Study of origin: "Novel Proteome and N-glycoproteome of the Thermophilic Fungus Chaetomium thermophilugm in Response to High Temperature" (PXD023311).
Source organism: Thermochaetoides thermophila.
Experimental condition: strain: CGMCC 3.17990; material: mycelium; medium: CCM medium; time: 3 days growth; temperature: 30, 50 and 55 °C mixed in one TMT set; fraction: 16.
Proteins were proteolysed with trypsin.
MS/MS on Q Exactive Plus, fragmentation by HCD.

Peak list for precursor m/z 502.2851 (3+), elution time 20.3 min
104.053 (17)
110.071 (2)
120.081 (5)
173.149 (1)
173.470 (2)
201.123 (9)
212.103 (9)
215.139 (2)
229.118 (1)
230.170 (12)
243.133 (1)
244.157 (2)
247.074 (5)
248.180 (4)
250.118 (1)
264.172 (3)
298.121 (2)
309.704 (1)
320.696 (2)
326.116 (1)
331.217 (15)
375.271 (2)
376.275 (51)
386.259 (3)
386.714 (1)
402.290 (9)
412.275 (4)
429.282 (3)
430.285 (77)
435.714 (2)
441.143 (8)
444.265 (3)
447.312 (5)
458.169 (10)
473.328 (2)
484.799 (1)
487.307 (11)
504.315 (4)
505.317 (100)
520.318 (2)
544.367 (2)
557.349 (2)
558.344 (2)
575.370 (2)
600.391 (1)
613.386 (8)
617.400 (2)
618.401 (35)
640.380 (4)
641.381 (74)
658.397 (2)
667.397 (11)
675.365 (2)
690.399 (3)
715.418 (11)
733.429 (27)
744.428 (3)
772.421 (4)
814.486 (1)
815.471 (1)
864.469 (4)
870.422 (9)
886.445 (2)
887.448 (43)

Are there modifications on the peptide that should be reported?
Yep: a TMT 6/10/11-plex tag on the N-terminus and a TMT 6/10/11-plex tag on K9.

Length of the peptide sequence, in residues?
Residue count: 9.

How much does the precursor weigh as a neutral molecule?
First m/z − 1.00728, then × 3: 1503.833 Da.

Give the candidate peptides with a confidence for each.
[TMT6plex]-TVPNMDIEK[TMT6plex] (secure, 99%)

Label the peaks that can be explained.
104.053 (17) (immonium M)
110.071 (2) (?)
120.081 (5) (?)
173.149 (1) (?)
173.470 (2) (?)
201.123 (9) (int DI-CO)
212.103 (9) (int PN)
215.139 (2) (int IE-CO)
229.118 (1) (int DI)
230.170 (12) (cleaved tag)
243.133 (1) (int IE)
244.157 (2) (y2-H2O++)
247.074 (5) (int MD)
248.180 (4) (?)
250.118 (1) (?)
264.172 (3) (?)
298.121 (2) (?)
309.704 (1) (y3++)
320.696 (2) (?)
326.116 (1) (?)
331.217 (15) (b1)
375.271 (2) (?)
376.275 (51) (y1)
386.259 (3) (?)
386.714 (1) (?)
402.290 (9) (a2)
412.275 (4) (b2-H2O)
429.282 (3) (?)
430.285 (77) (b2)
435.714 (2) (?)
441.143 (8) (?)
444.265 (3) (?)
447.312 (5) (?)
458.169 (10) (int PNMD)
473.328 (2) (?)
484.799 (1) (?)
487.307 (11) (y2-H2O)
504.315 (4) (?)
505.317 (100) (y2)
520.318 (2) (?)
544.367 (2) (?)
557.349 (2) (?)
558.344 (2) (?)
575.370 (2) (?)
600.391 (1) (y3-H2O)
613.386 (8) (a4)
617.400 (2) (?)
618.401 (35) (y3)
640.380 (4) (?)
641.381 (74) (b4)
658.397 (2) (?)
667.397 (11) (?)
675.365 (2) (?)
690.399 (3) (?)
715.418 (11) (y4-H2O)
733.429 (27) (y4)
744.428 (3) (a5)
772.421 (4) (b5)
814.486 (1) (?)
815.471 (1) (?)
864.469 (4) (y5)
870.422 (9) (b6-NH3)
886.445 (2) (?)
887.448 (43) (b6)
Apparently also in the isolation window: [TMT6plex]-VDLTGVDQAK[TMT6plex] [z=3] - 444.27 (b2); 447.31 (y2); 557.35 (b3); 575.37 (y3); 658.40 (b4); 690.40 (y4); 814.49 (b6)